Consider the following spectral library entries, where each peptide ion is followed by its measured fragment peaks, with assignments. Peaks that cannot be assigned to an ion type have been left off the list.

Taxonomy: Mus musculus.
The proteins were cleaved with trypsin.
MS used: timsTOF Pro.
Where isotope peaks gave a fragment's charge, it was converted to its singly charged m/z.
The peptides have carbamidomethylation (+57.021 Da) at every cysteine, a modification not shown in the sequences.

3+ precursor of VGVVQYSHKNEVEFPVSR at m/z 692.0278
458.270   18 y4
483.292   12 b5
606.972   11 y15^3+
612.799   10 b11-17^2+
714.863   13 y12^2+
734.379   49 y6
833.443   9 y7
860.440   28 y14^2+
962.493   32 y8
988.023   18 y17^2+
1340.699   19 b12
1591.783   37 y13
1702.826   29 y14-17
1800.900   12 y15-18
1818.920   100 y15
Conf.: 0.99

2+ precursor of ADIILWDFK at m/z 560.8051
294.179   33 y2
300.151   7 b3
395.225   6 b4-18
409.205   6 y3
595.284   45 y4
690.361   7 y5-18
708.374   100 y5
821.455   70 y6
Conf.: 0.99